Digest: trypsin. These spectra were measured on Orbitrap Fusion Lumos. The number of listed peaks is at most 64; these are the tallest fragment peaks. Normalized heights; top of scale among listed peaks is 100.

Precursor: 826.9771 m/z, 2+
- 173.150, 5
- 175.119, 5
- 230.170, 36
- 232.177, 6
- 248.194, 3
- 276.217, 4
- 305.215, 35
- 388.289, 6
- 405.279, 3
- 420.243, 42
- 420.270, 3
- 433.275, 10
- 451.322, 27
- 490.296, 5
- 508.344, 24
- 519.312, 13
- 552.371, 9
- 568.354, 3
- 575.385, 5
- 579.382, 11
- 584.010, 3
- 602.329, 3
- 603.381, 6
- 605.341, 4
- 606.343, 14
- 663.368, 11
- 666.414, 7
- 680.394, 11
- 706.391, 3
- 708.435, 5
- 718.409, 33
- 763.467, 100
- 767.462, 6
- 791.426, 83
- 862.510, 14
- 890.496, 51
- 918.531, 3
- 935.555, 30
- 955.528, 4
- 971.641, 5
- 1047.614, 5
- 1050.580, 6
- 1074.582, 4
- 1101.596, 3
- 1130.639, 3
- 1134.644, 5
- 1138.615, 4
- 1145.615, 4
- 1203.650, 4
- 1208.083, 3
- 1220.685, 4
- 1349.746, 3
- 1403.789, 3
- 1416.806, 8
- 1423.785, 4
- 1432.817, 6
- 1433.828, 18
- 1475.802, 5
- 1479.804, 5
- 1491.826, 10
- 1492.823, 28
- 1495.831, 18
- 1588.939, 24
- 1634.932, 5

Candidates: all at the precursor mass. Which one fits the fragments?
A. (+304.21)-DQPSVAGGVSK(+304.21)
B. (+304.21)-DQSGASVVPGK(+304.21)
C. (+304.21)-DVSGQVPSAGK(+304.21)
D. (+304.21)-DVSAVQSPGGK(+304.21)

Option C.

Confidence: 0.99
Assignments:
- 305.215: whole tag
- 420.243: b1
- 451.322: y1
- 508.344: y2
- 519.312: b2
- 579.382: y3
- 606.343: b3
- 663.368: b4
- 666.414: y4
- 763.467: y5
- 791.426: b5
- 890.496: b6
- 1047.614: y8
- 1074.582: b8
- 1134.644: y9
- 1145.615: b9